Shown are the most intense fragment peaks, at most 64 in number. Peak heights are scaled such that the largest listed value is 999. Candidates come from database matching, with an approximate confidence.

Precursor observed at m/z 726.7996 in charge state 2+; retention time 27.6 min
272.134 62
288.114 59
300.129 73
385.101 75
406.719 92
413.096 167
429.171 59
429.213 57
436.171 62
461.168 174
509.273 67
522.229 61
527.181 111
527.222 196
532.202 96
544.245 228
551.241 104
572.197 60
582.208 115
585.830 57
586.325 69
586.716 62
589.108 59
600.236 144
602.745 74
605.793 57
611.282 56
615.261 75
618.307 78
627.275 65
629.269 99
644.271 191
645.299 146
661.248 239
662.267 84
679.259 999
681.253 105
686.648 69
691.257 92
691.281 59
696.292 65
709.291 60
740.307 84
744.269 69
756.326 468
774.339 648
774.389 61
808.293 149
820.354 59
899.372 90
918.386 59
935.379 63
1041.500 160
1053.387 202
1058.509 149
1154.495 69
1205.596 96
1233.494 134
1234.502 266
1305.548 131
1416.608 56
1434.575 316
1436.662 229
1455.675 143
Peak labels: {"a4": 272.134, "b4": 300.129, "int PM(+15.99)TD": 461.168, "b6-NH3": 527.222, "int PM(+15.99)TDA": 532.202, "b6": 544.245, "y5": 582.208, "y6-CH4SO": 615.261, "b7": 645.299, "y6-H2O": 661.248, "y6": 679.259, "b8-H2O": 756.326, "b8": 774.339, "y7": 808.293, "b12": 1234.502, "b13": 1305.548}
Sequence: AGGNPFTEPM(+15.99)TDAE
Match probability: 99%
Also possible: nothing close
Calculated mass: 1451.5875 Da | Precursor mass error: -1.9 ppm | Cleavages seen: 7 of 13 | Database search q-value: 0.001 | Protein match: Old yellow enzyme (OYE)-family NADH:flavin oxidoreductase (CCNA_02213, A0A0H3C8H7) | Measured neutral mass: 1451.585 Da | Order not shown by the fragments: A1-N4, P5-F6, M10-D12

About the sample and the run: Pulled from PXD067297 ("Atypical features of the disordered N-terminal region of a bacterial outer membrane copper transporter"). Species: Caulobacter vibrioides NA1000. Enzyme: trypsin. Acquired on timsTOF Pro.